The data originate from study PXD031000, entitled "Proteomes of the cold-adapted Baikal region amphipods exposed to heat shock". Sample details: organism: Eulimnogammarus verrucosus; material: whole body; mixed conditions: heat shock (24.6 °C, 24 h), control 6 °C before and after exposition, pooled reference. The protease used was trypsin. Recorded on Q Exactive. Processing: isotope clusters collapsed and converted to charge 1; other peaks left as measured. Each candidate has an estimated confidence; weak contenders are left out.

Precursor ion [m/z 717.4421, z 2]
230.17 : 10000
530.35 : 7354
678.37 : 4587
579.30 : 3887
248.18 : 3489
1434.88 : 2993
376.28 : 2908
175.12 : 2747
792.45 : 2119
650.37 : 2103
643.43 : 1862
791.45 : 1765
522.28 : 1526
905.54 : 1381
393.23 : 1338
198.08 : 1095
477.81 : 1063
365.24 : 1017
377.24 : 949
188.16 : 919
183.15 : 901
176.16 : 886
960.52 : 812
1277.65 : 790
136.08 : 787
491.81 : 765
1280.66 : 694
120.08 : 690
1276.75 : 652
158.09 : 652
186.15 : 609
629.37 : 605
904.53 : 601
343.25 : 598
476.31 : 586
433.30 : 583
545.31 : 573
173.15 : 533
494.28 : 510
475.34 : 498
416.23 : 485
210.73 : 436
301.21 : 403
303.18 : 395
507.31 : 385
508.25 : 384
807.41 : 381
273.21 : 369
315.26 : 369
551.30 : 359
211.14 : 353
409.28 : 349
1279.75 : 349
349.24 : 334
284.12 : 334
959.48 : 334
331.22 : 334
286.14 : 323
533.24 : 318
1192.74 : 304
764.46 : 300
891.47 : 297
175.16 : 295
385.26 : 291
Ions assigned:
- y1 +K(tmt), 376.28
- y2 +G, 433.30
- y3 +P, 530.35
- y4 +L, 643.43
- b1 +(tmt)-Y, 393.23
- b2 +E, 522.28
- b3 +G, 579.30
- b4 +V, 678.37
- b5 +I, 791.45
- b6 +L, 904.53
- a1, 365.24
- a2, 494.28
- a3, 551.30
- a4, 650.37
- internal EGV, 286.14
- imm Y, 136.08
- whole tag, 230.17
Proposed peptide: (tmt)-YEGVILPGK(tmt)
Chance of being right: 98%
Formula: C62[13C]8H114N12[15N]2O17
Calculated monoisotopic mass: 1432.8695 Da
Precursor mass error: +0.1 ppm
Matched intensity: 54%